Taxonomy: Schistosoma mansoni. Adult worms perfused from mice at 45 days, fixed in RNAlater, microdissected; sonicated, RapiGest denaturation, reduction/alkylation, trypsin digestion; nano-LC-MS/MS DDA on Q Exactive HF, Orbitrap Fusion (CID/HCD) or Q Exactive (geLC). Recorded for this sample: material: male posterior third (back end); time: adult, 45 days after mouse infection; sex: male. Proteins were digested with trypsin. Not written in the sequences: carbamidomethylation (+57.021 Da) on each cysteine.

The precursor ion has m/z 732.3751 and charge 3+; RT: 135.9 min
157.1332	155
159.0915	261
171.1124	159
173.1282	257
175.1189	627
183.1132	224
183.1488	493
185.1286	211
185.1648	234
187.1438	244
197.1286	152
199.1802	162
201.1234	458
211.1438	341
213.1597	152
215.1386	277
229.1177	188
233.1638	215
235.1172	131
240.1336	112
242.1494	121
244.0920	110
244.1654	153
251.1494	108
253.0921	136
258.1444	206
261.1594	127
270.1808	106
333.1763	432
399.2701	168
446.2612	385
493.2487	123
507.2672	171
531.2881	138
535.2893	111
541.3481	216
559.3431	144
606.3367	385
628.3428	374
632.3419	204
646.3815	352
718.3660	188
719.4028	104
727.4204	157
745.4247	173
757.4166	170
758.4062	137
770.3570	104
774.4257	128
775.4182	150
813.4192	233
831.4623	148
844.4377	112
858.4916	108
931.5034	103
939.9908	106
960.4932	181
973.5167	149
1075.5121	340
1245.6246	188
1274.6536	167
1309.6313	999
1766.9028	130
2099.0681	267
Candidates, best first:
  IPIFSASGLPHDEIAAQICR (prob. 0.90)
Modified residues: only the fixed ones
Error: -7.7 ppm
Share of listed intensity explained: 25%
Organism: Schistosoma mansoni
Observed mass: 2194.103 Da
Order not shown by the fragments: I1-P2, I3-L9, P10-H11, E13-I14, A15-C19
Matched peaks:
175.12 → y1
183.15 → a2
211.14 → b2
240.13 → int SGL-H2O
258.14 → int SGL
718.37 → y6
960.49 → y8
1075.51 → y9
1309.63 → y11